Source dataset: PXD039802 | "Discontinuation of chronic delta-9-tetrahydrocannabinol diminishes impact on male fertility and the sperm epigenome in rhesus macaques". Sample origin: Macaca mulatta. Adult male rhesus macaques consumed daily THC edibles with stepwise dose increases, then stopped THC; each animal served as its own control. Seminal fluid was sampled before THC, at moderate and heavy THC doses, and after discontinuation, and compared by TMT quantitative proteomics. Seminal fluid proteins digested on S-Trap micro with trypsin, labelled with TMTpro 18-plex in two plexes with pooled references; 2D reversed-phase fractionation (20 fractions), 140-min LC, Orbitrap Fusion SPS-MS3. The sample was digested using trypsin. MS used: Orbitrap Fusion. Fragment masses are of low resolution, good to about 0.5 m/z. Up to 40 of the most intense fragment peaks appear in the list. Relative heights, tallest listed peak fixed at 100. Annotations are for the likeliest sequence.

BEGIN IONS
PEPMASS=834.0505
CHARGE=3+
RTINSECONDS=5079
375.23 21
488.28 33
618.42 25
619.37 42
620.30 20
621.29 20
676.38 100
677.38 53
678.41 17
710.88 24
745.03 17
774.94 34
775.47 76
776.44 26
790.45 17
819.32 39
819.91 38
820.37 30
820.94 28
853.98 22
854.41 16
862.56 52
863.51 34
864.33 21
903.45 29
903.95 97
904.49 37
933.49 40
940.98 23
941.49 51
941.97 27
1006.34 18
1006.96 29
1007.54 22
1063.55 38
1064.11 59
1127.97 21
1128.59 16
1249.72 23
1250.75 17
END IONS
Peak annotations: 375.23 y3; 488.28 y4; 618.42 b3; 619.37 y5; 620.30 y5 isotope; 676.38 y6; 677.38 y6 isotope; 774.94 b11-H2O++; 775.47 y7; 776.44 y7 isotope; 819.32 b12++; 853.98 b13-H2O++; 862.56 y8; 863.51 y8 isotope; 903.45 b14-H2O++; 904.49 b6-H2O; 933.49 y9; 940.98 b15++; 1006.34 b16++; 1127.97 b18++
Suggested sequence: [TMTpro]-NQASC[Carbamidomethyl]GSC[Carbamidomethyl]YSFASVGMLEAR selected as M+1 65%; else [TMTpro]-N[Deamidated]QASC[Carbamidomethyl]GSC[Carbamidomethyl]YSFASVGMLEAR 15%